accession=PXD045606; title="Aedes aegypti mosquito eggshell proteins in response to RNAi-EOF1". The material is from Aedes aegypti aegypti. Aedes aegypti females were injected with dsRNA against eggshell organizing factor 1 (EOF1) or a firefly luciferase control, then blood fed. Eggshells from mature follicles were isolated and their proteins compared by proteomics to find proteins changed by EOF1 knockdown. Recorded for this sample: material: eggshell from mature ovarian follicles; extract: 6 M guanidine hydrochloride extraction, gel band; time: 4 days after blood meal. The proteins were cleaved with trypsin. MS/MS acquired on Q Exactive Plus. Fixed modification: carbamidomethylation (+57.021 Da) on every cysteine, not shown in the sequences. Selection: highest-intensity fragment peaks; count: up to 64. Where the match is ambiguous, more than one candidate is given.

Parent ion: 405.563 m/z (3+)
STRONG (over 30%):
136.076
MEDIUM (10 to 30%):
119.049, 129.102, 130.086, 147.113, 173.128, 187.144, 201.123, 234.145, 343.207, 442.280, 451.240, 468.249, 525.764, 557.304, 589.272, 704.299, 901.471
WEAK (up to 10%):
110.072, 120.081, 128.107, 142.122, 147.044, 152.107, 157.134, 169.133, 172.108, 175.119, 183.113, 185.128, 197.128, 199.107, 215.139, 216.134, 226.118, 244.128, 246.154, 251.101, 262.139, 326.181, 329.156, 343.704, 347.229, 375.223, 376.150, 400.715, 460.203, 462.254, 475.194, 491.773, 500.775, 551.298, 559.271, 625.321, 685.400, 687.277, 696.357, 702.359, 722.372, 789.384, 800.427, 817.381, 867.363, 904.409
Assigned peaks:
m/z 175.119: y1 +R
m/z 246.154: y2 +A
m/z 343.207: y3 +P
m/z 172.108: y3++
m/z 442.280: y4 +V
m/z 557.304: y5 +D
m/z 685.400: y6 +K
m/z 800.427: y7 +D
m/z 400.715: y7++
m/z 901.471: y8 +T
m/z 451.240: y8++
m/z 500.775: y9++ +V
m/z 551.298: y10++ +T
m/z 215.139: b2 +LT
m/z 326.181: y3-NH3
m/z 491.773: y9-H2O++
m/z 197.128: b2-H2O
m/z 187.144: a2
m/z 460.203: int TDKD
Top hit: LTVTDKDVPAR
Confidence: 0.99
Mods: none; Chemical formula: C52H91N15O18; Measured neutral mass: 1213.667 Da; Residues the ladder does not order: none